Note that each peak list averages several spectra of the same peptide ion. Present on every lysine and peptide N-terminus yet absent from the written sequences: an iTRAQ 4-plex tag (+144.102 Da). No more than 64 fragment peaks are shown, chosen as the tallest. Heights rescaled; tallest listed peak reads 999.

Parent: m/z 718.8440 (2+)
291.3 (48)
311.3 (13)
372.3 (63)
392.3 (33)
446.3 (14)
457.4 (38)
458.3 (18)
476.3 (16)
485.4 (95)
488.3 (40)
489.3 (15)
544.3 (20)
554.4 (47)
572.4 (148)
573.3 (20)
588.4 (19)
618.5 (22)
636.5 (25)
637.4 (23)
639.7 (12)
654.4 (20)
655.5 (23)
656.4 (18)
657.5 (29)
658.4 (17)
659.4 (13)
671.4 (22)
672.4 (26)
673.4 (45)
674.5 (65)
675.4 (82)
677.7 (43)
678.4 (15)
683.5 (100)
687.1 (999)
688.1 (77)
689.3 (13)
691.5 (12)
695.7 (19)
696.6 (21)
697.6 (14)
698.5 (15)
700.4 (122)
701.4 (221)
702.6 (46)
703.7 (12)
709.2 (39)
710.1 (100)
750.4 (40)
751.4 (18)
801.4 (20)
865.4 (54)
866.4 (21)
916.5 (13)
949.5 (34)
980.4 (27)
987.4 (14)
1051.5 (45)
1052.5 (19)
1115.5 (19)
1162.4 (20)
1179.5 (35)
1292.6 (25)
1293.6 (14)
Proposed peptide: LQADDM(+15.99)DELAR (0.99)
Formula: C55[13C]3H97N16[15N]O23S
Calculated mass: 1435.6735 Da
Bonds covered: 6 of 10
From protein: Ferredoxin--nitrite reductase, chloroplastic (NIR1, Q39161)
Position in protein: 399-409
Organism: Arabidopsis thaliana
Order not fixed by the main ion series: M6-D7, E8-R11
Explained peaks: b4 = 572.4; precursor-H2O²⁺ = 710.1; y7 = 865.4; b4-H2O = 554.4; y9 = 1051.5; y4 = 488.3; y6 = 750.4; b3 = 457.4; y10 = 1179.5; b7 = 949.5; y8 = 980.4; y7 isotope = 866.4; b4 isotope = 573.3; y9 isotope = 1052.5; y6 isotope = 751.4; y4 isotope = 489.3

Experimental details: Sample origin: Arabidopsis thaliana. Ions fragmented via CID. Fragments were measured at unit resolution, so match them within 0.5 m/z.